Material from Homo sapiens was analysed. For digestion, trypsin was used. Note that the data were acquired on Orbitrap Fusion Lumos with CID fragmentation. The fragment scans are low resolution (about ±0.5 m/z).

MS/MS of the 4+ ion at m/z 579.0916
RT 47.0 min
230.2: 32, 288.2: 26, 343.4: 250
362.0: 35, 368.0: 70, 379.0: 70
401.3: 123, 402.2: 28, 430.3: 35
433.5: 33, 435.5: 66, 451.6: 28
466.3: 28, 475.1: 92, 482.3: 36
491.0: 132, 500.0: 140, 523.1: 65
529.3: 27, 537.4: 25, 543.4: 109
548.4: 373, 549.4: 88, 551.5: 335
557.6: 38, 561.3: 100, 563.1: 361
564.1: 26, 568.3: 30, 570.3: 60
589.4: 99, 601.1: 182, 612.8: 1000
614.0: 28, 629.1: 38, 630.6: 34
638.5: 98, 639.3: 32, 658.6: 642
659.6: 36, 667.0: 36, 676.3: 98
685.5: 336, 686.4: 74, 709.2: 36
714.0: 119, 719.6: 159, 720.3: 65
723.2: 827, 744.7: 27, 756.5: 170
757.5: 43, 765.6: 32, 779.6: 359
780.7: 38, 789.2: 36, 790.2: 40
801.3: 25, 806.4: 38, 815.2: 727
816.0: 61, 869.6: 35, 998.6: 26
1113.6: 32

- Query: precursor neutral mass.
  2312.337 Da, from (m/z − 1.00728) × 4.

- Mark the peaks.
  288.2: y2 +LR
401.3: y3 +L
548.4: y4 +F
685.5: y5 +H
343.4: y5^2+
756.5: y6 +A
869.6: y7 +L
998.6: y8 +E
500.0: y8^2+
1113.6: y9 +D
557.6: y9^2+
430.3: b2 +[+229.1629]-EA
543.4: b3 +L
630.6: b4 +S
551.5: b6^2+ +NK[+229.1629]
601.1: b7^2+ +V
658.6: b8^2+ +D
723.2: b9^2+ +E
779.6: b10^2+ +L
815.2: b11^2+ +A
589.4: b12^3+ +H
638.5: b13^3+ +F
676.3: b14^3+ +L
491.0: y8-18^2+
714.0: b9-18^2+ or b15^3+
549.4: y4 isotope
686.4: y5 isotope
757.5: y6 isotope

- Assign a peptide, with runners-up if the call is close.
    [+229.1629]-EALSNK[+229.1629]VDELAHFLLR [high]